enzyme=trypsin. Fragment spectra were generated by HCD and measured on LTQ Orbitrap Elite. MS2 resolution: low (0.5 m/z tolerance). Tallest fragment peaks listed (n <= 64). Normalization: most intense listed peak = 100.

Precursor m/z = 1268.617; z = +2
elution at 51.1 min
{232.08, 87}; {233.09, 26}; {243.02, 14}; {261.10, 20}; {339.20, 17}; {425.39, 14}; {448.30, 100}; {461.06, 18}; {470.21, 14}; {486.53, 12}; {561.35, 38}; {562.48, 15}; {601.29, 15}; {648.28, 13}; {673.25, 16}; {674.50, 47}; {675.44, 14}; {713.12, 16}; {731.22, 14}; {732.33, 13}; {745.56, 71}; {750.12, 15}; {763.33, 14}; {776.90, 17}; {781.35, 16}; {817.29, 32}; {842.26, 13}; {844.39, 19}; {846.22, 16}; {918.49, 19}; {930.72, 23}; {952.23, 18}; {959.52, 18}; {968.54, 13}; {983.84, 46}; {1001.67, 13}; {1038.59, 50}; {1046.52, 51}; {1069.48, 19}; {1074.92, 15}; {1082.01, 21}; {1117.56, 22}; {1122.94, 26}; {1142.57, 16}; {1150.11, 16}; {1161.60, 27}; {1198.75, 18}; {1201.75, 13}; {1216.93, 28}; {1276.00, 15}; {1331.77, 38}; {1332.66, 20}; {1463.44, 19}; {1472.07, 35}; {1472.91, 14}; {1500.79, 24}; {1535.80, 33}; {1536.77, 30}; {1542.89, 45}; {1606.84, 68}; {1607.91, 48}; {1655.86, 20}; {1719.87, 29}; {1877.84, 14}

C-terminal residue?
Arginine [R].

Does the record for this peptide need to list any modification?
Yes, the following: oxidation on M12.

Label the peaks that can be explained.
232.08: y2, 243.02: b2-H2O, 261.10: b2, 448.30: y4, 461.06: b4, 561.35: y5, 562.48: y5 M+1, 674.50: y6, 675.44: y6 M+1, 745.56: y7, 817.29: b8, 844.39: y8, 930.72: b9 or y19-H2O^2, 959.52: y9, 1001.67: b10, 1038.59: y21^2, 1046.52: y10, 1082.01: y22^2, 1161.60: y11, 1331.77: y13, 1332.66: y13 M+1, 1535.80: y15, 1536.77: y15 M+1, 1606.84: y16, 1607.91: y16 M+1, 1719.87: y17, 1877.84: y19

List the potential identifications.
EMLSPTSAIAGM(+15.99)GLDSDVALITDGR
Probability: 0.99
Close rivals: none

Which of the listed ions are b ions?
b2, b4, b8 and b10.

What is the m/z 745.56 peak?
The ion y7 gives the peak at m/z 745.56; it corresponds to the last 7 residues (ALITDGR), charge 1+.

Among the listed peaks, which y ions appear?
y2, y4, y5, y6, y7, y8, y9, y10, y11, y13, y15, y16, y17, y19, y21 and y22.

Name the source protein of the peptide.
Dihydroxy-acid dehydratase (ilvD, B8I5A9, Ruminiclostridium cellulolyticum), residues 442 to 466.